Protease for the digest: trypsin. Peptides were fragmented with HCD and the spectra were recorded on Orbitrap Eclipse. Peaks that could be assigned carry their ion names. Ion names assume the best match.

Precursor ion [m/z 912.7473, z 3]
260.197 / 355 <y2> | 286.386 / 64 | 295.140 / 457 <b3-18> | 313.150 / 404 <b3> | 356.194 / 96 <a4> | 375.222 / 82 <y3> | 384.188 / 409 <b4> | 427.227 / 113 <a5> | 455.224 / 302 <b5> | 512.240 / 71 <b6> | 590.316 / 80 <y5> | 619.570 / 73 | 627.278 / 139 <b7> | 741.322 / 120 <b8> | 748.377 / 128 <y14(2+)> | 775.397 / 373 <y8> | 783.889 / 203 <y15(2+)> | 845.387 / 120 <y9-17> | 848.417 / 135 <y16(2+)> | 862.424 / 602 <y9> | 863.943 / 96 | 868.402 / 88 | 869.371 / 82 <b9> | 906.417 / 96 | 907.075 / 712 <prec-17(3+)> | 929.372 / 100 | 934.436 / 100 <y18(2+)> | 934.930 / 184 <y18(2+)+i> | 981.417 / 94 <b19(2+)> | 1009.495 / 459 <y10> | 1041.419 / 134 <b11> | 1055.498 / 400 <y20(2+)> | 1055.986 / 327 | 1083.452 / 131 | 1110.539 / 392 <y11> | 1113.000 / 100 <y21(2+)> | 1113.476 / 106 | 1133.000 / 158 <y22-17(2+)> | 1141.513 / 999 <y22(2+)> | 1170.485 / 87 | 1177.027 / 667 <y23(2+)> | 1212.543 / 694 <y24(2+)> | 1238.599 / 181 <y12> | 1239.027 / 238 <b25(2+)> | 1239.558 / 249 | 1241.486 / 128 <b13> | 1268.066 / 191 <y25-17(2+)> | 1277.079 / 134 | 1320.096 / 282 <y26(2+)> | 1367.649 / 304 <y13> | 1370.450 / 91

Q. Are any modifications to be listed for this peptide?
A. None to report.

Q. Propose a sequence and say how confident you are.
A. PSQAAGDNQGDEAKEQTFSGGASQDIK
ID confidence: firm

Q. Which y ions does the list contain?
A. y2, y3, y5, y8, y9, y10, y11, y12, y13, y14, y15, y16, y18, y20, y21, y22, y23, y24 and y26.

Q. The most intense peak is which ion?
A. The peak at m/z 1141.513 is y22(2+): the last 22 residues (GDNQGDEAKEQTFSGGASQDIK), charge 2+.

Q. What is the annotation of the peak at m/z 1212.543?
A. m/z 1212.543, ion y24(2+), the last 24 residues (AAGDNQGDEAKEQTFSGGASQDIK), charge 2+.